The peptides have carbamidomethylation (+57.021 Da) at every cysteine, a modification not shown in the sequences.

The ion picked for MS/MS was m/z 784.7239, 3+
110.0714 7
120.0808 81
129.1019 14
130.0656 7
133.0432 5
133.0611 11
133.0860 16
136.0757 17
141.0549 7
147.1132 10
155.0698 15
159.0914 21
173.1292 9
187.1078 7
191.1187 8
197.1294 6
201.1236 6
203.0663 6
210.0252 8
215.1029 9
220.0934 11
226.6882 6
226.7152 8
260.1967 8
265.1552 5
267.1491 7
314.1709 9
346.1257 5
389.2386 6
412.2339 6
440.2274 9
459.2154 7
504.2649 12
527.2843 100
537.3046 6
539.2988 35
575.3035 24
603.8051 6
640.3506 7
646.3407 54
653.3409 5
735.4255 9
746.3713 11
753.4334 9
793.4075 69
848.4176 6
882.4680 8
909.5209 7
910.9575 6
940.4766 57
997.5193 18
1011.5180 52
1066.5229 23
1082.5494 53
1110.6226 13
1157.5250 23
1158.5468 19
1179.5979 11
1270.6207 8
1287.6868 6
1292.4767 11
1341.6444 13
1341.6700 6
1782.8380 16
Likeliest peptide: WGPVVTLEDCLAAFFAADELK
Confidence: confident
Modifications: only the fixed ones | Molecular formula: C109H162N24O32S | Monoisotopic mass: 2351.1508 Da | Precursor error: -0.4 ppm | Intensity explained: 60% | Backbone bonds with an ion: 16 of 20 | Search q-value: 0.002 | Protein's organism: Homo sapiens | Termini: one end was not made by the enzyme | Stretches of unproven order: W1-V4, D9-C10
Fragment ions:
110.0714 7 ?
120.0808 81 immonium F
129.1019 14 y1-H2O
130.0656 7 ?
133.0432 5 immonium C(cam)
133.0611 11 ?
133.0860 16 ?
136.0757 17 ?
141.0549 7 ?
147.1132 10 y1
155.0698 15 ?
159.0914 21 immonium W
173.1292 9 int VT-CO
187.1078 7 ?
191.1187 8 ?
197.1294 6 int PV
201.1236 6 int VT
203.0663 6 ?
210.0252 8 ?
215.1029 9 ?
220.0934 11 ?
226.6882 6 ?
226.7152 8 ?
260.1967 8 y2
265.1552 5 ?
267.1491 7 ?
314.1709 9 ?
346.1257 5 ?
389.2386 6 y3
412.2339 6 a4
440.2274 9 b4
459.2154 7 ?
504.2649 12 y4
527.2843 100 ?
537.3046 6 ?
539.2988 35 b5
575.3035 24 y5
603.8051 6 ?
640.3506 7 b6
646.3407 54 y6
653.3409 5 ?
735.4255 9 b7-H2O
746.3713 11 ?
753.4334 9 b7
793.4075 69 y7
848.4176 6 ?
882.4680 8 b8
909.5209 7 ?
910.9575 6 ?
940.4766 57 y8
997.5193 18 y18-H2O 2+
1011.5180 52 y9
1066.5229 23 ?
1082.5494 53 y10
1110.6226 13 ?
1157.5250 23 b10
1158.5468 19 ?
1179.5979 11 ?
1270.6207 8 b11
1287.6868 6 ?
1292.4767 11 ?
1341.6444 13 b12
1341.6700 6 ?
1782.8380 16 ?

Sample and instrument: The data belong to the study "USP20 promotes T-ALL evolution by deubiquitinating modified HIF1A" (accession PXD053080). Sample species: Homo sapiens. The sample: material: cell lysate immunoprecipitate; genotype: USP20-Flag overexpression; treatment: anti-Flag (USP20-Flag) pull-down. The digest was prepared with trypsin. The mass spectrometer used for acquisition was Orbitrap Exploris 480. Fragment m/z values are singly charged equivalents where a charge could be assigned, and as recorded otherwise.